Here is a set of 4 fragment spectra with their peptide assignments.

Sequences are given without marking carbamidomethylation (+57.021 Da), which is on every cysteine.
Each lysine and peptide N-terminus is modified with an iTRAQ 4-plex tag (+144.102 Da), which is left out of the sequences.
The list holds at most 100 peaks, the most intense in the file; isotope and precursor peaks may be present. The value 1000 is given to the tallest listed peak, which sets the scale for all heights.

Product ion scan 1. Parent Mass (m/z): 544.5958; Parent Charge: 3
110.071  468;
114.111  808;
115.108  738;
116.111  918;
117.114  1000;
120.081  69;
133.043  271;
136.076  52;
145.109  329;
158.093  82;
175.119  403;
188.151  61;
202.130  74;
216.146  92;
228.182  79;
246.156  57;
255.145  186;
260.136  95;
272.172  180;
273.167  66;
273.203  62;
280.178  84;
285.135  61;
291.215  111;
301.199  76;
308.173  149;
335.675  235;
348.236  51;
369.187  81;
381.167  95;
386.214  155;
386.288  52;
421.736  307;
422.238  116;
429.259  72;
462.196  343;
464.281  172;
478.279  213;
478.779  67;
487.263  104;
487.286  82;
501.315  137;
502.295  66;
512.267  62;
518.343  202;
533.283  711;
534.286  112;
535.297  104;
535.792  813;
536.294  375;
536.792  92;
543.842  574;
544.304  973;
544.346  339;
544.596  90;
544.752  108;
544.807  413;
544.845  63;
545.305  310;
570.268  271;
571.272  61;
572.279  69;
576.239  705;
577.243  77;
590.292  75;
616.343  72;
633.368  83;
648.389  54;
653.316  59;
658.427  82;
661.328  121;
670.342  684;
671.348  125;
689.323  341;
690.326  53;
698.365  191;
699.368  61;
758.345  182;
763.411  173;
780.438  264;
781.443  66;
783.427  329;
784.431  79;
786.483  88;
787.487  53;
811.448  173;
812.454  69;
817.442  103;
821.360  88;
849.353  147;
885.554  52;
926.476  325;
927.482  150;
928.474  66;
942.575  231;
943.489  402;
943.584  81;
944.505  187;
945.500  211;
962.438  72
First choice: DSN[Deamidated]NLCLHFNPR [very likely, 95%]
Fragment matches: 117.114 (reporter) | 116.111 (reporter) | 114.111 (reporter) | 115.108 (reporter) | 533.283 (y4) | 576.239 (b4) | 670.342 (y5) | 110.071 (imm. H) | 175.119 (y1) | 462.196 (b3) | 689.323 (b5) | 783.427 (y6) | 145.109 (cleaved tag) | 133.043 (imm. C(cam)) | 335.675 (y5++) | 255.145 (y2-NH3) | 272.172 (y2) | 386.214 (y3) | 849.353 (b6) | 671.348 (y5 isotope) | 661.328 (a5) | 534.286 (y4 isotope) | 260.136 (b1) | 544.596 (precursor+++) | 821.360 (a6) | 158.093 (y1-NH3) | 369.187 (y3-NH3) | 784.431 (y6 isotope) | 577.243 (b4 isotope) | 962.438 (b7) | 120.081 (imm. F) | 653.316 (y5-NH3) | 690.326 (b5 isotope)

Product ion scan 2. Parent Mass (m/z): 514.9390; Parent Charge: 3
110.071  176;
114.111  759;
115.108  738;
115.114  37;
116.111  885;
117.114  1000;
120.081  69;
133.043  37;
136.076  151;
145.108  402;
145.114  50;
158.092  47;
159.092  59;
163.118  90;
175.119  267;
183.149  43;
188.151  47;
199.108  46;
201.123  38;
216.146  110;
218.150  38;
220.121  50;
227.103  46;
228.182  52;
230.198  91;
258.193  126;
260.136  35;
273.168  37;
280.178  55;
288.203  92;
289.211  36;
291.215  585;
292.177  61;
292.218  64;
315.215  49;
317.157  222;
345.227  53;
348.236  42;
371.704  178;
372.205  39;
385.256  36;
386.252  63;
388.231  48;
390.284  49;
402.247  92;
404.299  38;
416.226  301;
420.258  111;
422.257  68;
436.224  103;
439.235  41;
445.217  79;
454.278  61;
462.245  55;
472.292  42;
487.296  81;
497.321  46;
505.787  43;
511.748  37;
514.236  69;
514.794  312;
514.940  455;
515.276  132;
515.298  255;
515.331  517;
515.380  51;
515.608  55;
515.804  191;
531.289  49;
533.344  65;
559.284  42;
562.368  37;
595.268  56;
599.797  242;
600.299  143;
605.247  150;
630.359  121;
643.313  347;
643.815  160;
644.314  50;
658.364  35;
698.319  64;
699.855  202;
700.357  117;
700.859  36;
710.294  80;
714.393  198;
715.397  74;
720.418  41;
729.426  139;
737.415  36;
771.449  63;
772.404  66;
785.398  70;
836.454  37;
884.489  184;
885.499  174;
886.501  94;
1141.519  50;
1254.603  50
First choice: LSPTEEAQMVK, carrying a sodium ion in place of a proton (+21.982 Da) at an undetermined site [very likely, 90%]
Fragment matches: 117.114 (reporter) | 116.111 (reporter) | 114.111 (reporter) | 115.108 (reporter) | 291.215 (y1) | 514.940 (precursor+++) | 145.108 (cleaved tag) | 643.313 (y10++) | 599.797 (y9++) | 643.815 (y10++ isotope) | 600.299 (y9++ isotope) | 515.276 (precursor+++ isotope) | 258.193 (b1) | 436.224 (y6++) | 230.198 (a1) | 292.218 (y1 isotope) | 345.227 (b2) | 644.314 (y10++ 2nd isotope) | 390.284 (y2) | 720.418 (y5) | 115.114 (reporter)

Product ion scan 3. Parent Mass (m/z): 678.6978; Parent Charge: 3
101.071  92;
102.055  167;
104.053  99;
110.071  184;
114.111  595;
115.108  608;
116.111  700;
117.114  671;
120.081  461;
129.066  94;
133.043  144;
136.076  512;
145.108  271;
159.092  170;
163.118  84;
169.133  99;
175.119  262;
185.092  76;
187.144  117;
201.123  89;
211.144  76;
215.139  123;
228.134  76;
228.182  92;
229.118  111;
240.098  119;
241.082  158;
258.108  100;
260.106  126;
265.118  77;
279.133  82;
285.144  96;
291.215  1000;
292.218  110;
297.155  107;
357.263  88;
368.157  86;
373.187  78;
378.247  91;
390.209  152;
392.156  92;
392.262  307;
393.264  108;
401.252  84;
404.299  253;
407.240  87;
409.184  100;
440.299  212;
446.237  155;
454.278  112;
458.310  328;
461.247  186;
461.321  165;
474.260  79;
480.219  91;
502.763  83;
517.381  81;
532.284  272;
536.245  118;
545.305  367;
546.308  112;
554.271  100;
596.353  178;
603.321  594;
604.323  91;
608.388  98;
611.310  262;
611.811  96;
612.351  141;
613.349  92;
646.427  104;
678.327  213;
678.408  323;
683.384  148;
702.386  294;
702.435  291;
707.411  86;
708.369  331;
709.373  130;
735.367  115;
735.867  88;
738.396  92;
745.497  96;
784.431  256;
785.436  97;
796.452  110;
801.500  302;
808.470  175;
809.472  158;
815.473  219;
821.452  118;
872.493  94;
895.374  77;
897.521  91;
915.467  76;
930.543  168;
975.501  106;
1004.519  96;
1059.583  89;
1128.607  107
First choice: VLTPFVEECLVAAAGGTR [near certain, 99%]
Fragment matches: 116.111 (reporter) | 117.114 (reporter) | 115.108 (reporter) | 114.111 (reporter) | 603.321 (y7) | 120.081 (imm. F) | 458.310 (b3) | 801.500 (b6) | 702.386 (y8) | 702.435 (b5) | 532.284 (y6) | 145.108 (cleaved tag) | 175.119 (y1) | 815.473 (y9) | 440.299 (b3-H2O) | 461.247 (y5) | 930.543 (b7) | 102.055 (imm. E) | 390.209 (y4) | 133.043 (imm. C(cam)) | 975.501 (y10) | 604.323 (y7 isotope) | 1059.583 (b8) | 357.263 (b2) | 373.187 (y4-NH3)

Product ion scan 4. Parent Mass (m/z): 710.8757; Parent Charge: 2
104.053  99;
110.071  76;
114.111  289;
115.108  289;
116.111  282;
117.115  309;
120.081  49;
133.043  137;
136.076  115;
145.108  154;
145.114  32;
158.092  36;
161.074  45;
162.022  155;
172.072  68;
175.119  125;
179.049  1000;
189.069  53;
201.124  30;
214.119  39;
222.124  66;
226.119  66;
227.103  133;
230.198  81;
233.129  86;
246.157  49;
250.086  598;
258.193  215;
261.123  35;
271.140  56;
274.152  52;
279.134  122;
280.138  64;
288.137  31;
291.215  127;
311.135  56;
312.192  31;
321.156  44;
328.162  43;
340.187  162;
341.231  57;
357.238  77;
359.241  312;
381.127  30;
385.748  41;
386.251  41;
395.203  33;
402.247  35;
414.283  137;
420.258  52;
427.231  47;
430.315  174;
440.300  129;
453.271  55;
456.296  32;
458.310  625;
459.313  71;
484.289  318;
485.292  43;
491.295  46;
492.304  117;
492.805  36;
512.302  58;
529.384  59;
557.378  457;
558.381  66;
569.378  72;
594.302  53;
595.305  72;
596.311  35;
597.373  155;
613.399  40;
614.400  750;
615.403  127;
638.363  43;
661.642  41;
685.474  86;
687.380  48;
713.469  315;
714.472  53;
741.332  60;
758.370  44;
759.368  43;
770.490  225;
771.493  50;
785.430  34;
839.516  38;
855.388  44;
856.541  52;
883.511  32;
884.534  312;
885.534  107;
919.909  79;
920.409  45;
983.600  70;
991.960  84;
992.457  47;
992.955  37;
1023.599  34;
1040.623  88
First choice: ITVVGVGNVGMAC [near certain, 99%]
Fragment matches: 179.049 (y1) | 614.400 (b5) | 458.310 (b3) | 250.086 (y2) | 557.378 (b4) | 713.469 (b6) | 359.241 (b2) | 884.534 (b8) | 117.115 (reporter) | 114.111 (reporter) | 115.108 (reporter) | 116.111 (reporter) | 770.490 (b7) | 258.193 (b1) | 430.315 (a3) | 145.108 (cleaved tag) | 133.043 (imm. C(cam)) | 440.300 (b3-H2O) | 615.403 (b5 isotope) | 885.534 (b8 isotope) | 104.053 (imm. M) | 1040.623 (b10) | 685.474 (a6) | 230.198 (a1) | 459.313 (b3 isotope) | 983.600 (b9) | 172.072 (int(GN)) | 558.381 (b4 isotope) | 529.384 (a4) | 341.231 (b2-H2O) | 271.140 (int(VGN)) | 714.472 (b6 isotope) | 189.069 (int(GM)) | 856.541 (a8) | 771.493 (b7 isotope) | 161.074 (int(GM-CO)) | 328.162 (int(GVGN)) | 214.119 (int(NV)) | 1023.599 (b10-NH3) | 288.137 (int(VGM)) | 381.127 (y3) | 201.124 (int(TV))

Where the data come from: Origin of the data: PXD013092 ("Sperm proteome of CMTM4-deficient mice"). The sample comes from Mus musculus. Conditions of this sample: material: sperm; itraq mix: Cmtm4 knockout and wild type. Proteolysis: trypsin. Instrument of acquisition: Q Exactive.